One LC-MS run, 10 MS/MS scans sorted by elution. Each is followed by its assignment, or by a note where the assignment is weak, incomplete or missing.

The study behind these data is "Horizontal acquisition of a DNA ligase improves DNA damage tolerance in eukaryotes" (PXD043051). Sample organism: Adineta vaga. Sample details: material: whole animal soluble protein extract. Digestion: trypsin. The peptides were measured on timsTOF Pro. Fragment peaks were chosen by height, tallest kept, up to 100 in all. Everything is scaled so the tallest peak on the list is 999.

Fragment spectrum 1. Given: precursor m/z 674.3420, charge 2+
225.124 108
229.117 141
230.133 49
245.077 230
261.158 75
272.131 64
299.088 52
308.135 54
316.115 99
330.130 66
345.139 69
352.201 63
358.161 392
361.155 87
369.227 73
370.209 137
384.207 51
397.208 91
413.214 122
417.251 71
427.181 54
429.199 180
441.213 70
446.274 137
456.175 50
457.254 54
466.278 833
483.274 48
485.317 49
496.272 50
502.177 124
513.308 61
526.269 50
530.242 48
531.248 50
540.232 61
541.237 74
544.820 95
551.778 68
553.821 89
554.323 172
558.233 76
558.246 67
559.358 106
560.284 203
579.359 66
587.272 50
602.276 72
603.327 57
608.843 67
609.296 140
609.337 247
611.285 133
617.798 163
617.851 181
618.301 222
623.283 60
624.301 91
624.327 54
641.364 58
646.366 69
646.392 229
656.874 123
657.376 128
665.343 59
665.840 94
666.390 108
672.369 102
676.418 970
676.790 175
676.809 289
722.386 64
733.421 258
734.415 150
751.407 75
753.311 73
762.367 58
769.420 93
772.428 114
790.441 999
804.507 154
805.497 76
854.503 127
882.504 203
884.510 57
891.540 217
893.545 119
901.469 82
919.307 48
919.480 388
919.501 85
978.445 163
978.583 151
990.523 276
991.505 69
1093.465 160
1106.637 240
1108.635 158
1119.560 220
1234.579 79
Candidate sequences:
* LDEAEGSSLK(+57.02)GGK	moderate, 70%
* something else	very weak, 30%
Neutral mass: 1346.669 Da
Fragment ions:
ion	m/z
y8	790.441
b3	358.161
y9	919.480
y10	990.523
y7	733.421
y6	646.392
y12(2+) iso1	618.301
y11	1119.560
y11(2+)	560.284
b4	429.199
y12(2+)	617.798
b2	229.117
y12-NH3(2+)	609.296
y4	446.274
y8-H2O	772.428
y5	559.358
int(DEA)	316.115
precursor-NH3(2+)	665.840
y9-H2O	901.469
y12	1234.579
y3	261.158
int(AEGS)	345.139
y11-NH3(2+)	551.778
b5	558.246
int(EAE)	330.130
b5-H2O	540.232
precursor-H2O(2+)	665.343
a5	530.242

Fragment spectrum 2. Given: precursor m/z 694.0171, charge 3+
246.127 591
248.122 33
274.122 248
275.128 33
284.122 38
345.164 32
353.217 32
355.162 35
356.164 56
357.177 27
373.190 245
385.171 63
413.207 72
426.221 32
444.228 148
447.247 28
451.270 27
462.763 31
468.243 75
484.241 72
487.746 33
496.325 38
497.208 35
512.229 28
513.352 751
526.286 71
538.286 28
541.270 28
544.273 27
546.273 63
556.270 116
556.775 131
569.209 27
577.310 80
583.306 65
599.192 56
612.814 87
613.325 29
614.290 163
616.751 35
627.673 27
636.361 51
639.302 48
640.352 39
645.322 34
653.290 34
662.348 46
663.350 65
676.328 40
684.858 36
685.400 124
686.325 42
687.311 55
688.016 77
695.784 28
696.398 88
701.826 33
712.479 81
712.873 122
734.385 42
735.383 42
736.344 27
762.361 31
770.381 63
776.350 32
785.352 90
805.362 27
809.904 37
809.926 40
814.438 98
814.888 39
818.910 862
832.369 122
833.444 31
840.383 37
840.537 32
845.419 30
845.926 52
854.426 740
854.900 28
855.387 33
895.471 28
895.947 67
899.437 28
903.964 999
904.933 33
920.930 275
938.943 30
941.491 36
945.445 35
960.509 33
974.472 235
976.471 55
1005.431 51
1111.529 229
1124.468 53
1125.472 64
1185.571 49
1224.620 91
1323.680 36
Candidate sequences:
* C(+57.02)IVAPDTVIHC(+57.02)EGDPIKR	very strong, 99%
Neutral mass: 2079.029 Da
Termini: one end was not made by the enzyme
Fragment ions:
ion	m/z
y16(2+)	903.964
y14(2+)	818.910
y4	513.352
y15(2+)	854.426
a2	246.127
b2	274.122
b3	373.190
y8	974.472
y9	1111.529
b4	444.228
y9(2+) iso1	556.775
y6	685.400
y12(2+)	712.873
y9(2+)	556.270
y7	814.438
y10	1224.620
y10(2+)	612.814
precursor-H2O(3+)	688.016
int(PDTVI)	526.286
int(PDTVIH)	663.350
y13(2+)	770.381
int(APDT)	385.171
y15-NH3(2+)	845.926
y11(2+)	662.348
y4-NH3	496.325
y14-H2O(2+)	809.904
y11	1323.680
y8(2+)	487.746
y17(2+)	960.509
b4-H2O	426.221
y15-H2O(2+)	845.419
int(TVIH)	451.270

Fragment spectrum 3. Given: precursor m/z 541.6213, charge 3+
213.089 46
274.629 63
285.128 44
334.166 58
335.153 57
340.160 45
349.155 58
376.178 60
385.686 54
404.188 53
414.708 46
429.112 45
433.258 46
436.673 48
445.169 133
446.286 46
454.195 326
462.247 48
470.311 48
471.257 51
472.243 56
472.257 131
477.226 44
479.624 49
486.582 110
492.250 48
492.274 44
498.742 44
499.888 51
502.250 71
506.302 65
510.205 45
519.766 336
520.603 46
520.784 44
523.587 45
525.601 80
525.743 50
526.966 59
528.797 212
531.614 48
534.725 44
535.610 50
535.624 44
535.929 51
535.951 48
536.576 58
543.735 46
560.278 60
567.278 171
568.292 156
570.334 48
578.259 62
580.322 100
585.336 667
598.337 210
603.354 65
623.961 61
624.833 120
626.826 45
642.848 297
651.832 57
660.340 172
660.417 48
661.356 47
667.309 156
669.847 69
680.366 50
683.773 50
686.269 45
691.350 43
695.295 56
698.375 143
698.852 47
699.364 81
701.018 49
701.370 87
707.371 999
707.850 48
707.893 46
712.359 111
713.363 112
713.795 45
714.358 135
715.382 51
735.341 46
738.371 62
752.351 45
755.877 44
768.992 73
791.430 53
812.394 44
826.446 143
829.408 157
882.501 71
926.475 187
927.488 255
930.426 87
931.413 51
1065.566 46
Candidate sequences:
* QVE(-18.01)DLLSRDPLAER	moderate, 65%
* something else	very weak, 35%
Neutral mass: 1621.842 Da
Fragment ions:
ion	m/z
y5	585.336
b9(2+)	519.766
b4	454.195
y11(2+)	642.848
y9(2+)	528.797
y8-NH3	926.475
b12(2+)	660.340
b5	567.278
b10(2+)	568.292
y12(2+)	698.375
y8(2+)	472.257
b11(2+)	624.833
b12-NH3(2+)	651.832
y4-NH3	471.257
b6	680.366
b8(2+)	462.247
int(LLSR)	470.311
precursor-NH3(3+)	535.951
precursor-H2O(3+)	535.624

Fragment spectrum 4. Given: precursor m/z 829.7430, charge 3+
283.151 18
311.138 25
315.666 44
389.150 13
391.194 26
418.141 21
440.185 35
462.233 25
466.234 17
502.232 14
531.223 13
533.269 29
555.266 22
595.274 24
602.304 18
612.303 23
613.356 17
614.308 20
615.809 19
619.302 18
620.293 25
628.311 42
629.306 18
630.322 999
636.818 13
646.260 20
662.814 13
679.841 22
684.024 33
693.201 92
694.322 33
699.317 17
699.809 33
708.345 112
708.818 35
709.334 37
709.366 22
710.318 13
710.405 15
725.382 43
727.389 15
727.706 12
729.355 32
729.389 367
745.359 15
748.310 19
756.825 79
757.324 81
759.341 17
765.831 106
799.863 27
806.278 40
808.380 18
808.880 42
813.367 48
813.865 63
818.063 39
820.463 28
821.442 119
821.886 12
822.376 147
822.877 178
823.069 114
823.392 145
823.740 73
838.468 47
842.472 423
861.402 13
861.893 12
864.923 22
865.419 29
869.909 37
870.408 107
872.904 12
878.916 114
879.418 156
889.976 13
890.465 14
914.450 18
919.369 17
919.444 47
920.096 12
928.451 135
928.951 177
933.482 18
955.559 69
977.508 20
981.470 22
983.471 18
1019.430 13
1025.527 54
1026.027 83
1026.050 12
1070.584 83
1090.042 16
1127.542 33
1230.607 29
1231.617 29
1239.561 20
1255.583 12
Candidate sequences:
* QPKEELLC(+57.02)EEC(+57.02)DILVPAASER via the M+1 peak	very strong, 99%
Neutral mass: 2486.207 Da (M+1 peak)
Fragment ions:
ion	m/z
y6	630.322
y8	842.472
y7	729.389
b13(2+)	822.877
b15(2+)	928.951
b14(2+)	879.418
precursor-H2O(3+)	823.392
b7-NH3	821.442
b14-H2O(2+)	870.408
y10	1070.584
b12-H2O(2+)	757.324
precursor-NH3(3+)	823.740
y9	955.559
b13-H2O(2+)	813.865
b7	838.468
y6(2+)	315.666
b6	725.382
b11(2+)	708.818
b9	1127.542
b11-H2O(2+)	699.809
y5	533.269
y11 iso1	1231.617
y11	1230.607
b7-H2O	820.463
y3	391.194
y4	462.233
b10-NH3(2+)	620.293
b5-NH3	595.274
b5	612.303
b8-NH3	981.470
b9-H2O(2+)	555.266
b10-NH3	1239.561
y11(2+)	615.809
b4-NH3	466.234
int(PKEELL)	710.405
int(C(+57.02)DIL)	502.232
int(C(+57.02)DI)	389.150
y15-NH3(2+)	872.904

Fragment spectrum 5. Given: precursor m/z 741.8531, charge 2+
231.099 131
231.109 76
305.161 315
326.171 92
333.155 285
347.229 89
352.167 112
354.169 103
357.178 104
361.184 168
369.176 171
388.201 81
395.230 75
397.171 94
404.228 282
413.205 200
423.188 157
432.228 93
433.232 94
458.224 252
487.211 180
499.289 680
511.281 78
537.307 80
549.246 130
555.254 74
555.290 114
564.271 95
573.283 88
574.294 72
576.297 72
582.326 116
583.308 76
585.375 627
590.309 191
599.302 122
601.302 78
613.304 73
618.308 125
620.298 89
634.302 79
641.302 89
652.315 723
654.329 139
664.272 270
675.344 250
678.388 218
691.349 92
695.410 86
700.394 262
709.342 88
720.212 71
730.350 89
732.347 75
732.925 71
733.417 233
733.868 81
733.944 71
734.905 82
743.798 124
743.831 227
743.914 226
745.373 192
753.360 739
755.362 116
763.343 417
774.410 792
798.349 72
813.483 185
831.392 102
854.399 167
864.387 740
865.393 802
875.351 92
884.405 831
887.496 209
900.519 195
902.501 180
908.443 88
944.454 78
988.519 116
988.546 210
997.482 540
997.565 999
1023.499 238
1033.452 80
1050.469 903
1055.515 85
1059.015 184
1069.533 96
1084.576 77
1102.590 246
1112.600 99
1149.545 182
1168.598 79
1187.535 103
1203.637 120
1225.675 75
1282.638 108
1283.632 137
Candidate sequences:
* AEN(+0.98)GLLMTPC(+57.02)FTK	strong, 95%
Neutral mass: 1481.692 Da
Fragment ions:
ion	m/z
y7	884.405
y6	753.360
y5	652.315
y8	997.482
y11 iso1	1283.632
b6	599.302
y11	1282.638
b8	831.392
b7	730.350
y5-H2O	634.302
y3	395.230
y4	555.254

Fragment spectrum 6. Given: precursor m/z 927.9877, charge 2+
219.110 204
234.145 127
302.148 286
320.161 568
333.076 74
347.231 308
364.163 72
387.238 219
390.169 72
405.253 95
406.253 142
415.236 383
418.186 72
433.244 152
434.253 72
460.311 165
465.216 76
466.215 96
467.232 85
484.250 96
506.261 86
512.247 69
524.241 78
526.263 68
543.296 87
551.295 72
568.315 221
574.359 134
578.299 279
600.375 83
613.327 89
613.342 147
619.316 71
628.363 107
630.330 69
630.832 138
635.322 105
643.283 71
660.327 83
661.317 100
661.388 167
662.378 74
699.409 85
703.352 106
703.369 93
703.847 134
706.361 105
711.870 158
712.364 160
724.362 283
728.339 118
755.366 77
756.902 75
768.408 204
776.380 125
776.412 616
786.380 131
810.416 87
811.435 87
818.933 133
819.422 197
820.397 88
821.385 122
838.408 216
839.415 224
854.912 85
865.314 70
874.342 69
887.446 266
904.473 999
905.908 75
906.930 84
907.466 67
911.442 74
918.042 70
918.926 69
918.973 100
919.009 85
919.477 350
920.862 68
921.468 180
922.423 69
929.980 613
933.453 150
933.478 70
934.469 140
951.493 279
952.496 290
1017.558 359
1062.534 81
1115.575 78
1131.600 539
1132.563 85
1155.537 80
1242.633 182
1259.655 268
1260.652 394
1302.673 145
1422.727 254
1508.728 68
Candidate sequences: unidentified
Neutral mass: 1853.961 Da

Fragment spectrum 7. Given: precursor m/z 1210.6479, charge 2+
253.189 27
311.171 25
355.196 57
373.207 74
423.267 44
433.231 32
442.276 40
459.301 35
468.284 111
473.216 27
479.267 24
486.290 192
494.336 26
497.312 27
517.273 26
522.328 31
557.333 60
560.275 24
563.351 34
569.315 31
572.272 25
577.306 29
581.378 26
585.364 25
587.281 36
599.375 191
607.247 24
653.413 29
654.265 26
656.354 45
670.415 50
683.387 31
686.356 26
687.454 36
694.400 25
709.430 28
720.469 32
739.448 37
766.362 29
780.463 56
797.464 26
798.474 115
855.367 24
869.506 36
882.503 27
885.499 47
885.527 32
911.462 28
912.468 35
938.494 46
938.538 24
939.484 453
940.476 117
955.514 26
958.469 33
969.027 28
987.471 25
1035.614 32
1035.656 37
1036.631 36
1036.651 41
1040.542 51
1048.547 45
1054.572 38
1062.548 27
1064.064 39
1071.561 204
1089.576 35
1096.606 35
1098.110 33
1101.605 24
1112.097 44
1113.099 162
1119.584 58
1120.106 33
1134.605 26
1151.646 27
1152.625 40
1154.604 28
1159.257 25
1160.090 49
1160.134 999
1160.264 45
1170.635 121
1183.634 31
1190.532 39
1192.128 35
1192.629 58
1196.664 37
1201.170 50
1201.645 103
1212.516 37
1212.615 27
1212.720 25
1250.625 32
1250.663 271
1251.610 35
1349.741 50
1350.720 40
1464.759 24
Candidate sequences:
* IASTIIAQSADVPTLPWSGS(+27.99)HLK	weak, 50%
* IASTIIAQSADVPTLPWSGSHLK(+27.99)	very weak, 25%
* IASTIIAQSADVPTLPWS(+27.99)GSHLK	very weak, 10%
* something else	very weak, 15%
These differ only in where the modification sits.
Neutral mass: 2419.281 Da
Fragment ions for the first candidate:
ion	m/z
y8	939.484
y11	1250.663
b11	1071.561
b5	486.290
b6	599.375
b12	1170.635
b8	798.474
b5-H2O	468.284
precursor-H2O(2+)	1201.645
b4	373.207
b4-H2O	355.196
b8-H2O	780.463
y12	1349.741
b7	670.415
b9	885.499
b12-H2O	1152.625
b14-H2O	1350.720
y5	569.315
y17(2+)	911.462
y13	1464.759
b10-H2O	938.538

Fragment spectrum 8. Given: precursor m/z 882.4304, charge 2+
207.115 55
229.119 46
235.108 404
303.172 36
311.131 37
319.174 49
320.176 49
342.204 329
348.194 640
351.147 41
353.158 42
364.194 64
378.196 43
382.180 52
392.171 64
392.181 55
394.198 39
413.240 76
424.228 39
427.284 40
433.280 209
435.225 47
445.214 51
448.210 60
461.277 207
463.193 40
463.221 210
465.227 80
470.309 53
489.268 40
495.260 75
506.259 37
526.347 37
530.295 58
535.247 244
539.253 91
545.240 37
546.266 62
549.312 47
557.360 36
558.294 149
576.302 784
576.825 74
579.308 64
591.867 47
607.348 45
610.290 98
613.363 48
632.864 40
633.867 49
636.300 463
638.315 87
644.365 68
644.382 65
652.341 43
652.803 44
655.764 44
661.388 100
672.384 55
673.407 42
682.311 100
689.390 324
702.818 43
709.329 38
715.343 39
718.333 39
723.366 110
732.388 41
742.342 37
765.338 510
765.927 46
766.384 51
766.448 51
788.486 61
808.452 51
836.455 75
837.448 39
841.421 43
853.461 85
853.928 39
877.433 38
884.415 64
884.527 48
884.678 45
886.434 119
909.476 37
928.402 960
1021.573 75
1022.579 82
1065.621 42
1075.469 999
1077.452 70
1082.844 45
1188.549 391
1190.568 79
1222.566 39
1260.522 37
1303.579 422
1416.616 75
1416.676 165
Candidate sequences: none found
Neutral mass: 1762.846 Da

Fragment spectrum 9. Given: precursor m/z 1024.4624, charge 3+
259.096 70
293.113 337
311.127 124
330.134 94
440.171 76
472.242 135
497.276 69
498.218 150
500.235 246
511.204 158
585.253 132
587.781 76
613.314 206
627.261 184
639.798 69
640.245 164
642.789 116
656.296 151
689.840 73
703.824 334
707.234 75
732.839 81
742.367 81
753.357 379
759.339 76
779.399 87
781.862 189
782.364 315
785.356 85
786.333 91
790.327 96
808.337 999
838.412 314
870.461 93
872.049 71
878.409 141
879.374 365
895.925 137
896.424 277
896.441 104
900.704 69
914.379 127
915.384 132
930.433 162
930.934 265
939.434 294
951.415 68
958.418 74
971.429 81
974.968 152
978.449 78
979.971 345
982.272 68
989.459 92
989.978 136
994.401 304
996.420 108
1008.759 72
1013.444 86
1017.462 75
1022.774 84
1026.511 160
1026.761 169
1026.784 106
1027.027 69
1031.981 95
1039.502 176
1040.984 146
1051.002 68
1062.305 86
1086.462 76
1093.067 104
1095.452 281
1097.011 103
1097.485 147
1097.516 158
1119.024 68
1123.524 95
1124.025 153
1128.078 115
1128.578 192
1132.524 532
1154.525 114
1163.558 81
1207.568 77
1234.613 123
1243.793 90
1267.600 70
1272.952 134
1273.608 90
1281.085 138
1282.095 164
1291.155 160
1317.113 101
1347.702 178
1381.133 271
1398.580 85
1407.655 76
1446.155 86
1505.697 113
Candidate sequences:
* EDLAALEKDYEEVGIDSAT(+27.99)DAPAEAEEY	weak, 50%
* EDLAALEKDYEEVGIDS(+27.99)ATDAPAEAEEY	very weak, 35%
* something else	very weak, 15%
These differ only in where the modification sits.
Neutral mass: 3070.365 Da
Fragment ions for the first candidate:
ion	m/z
y7	808.337
b21(2+)	1132.524
b13(2+)	753.357
y8	879.374
y2-H2O	293.113
b12(2+)	703.824
b14(2+) iso1	782.364
b15(2+)	838.412
y9	994.401
b17(2+)	939.434
b16(2+) iso1	896.424
b26(2+)	1381.133
b17-NH3(2+)	930.934
b5	500.235
b6	613.314
b14(2+)	781.862
int(PAEAEE)	627.261
b19(2+)	1039.502
y5	640.245
b17-H2O(2+)	930.433
y4	511.204
b20(2+) iso1	1097.516
b21-H2O(2+) iso1	1124.025
b18(2+)	974.968
int(PAEAE)	498.218
b24(2+)	1281.085
b16(2+)	895.925
a5	472.242
y2	311.127
b13	1505.697
b20(2+)	1097.011
y7-H2O	790.327
b21-H2O(2+)	1123.524
int(EAE)	330.134
b8	870.461
b7	742.367
b23-H2O(2+)	1207.568
y3	440.171
int(EE)	259.096

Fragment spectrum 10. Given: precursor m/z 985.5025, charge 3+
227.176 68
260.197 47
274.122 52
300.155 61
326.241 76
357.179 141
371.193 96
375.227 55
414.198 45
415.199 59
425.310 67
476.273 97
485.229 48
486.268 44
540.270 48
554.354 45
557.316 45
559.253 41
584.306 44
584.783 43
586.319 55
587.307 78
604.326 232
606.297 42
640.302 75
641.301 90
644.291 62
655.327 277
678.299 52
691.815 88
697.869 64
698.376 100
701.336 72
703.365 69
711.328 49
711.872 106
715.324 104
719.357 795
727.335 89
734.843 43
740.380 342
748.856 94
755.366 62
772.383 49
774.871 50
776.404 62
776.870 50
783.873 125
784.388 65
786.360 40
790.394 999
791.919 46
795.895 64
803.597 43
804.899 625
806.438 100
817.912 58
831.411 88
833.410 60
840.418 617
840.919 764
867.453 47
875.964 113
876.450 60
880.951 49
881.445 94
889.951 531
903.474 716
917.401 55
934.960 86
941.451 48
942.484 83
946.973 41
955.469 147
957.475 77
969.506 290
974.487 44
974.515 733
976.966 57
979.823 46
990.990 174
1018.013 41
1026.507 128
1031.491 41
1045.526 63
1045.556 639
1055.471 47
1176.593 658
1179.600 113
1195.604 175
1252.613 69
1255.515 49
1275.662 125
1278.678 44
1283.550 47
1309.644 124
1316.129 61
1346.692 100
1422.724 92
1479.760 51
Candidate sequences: no confident match
Neutral mass: 2953.486 Da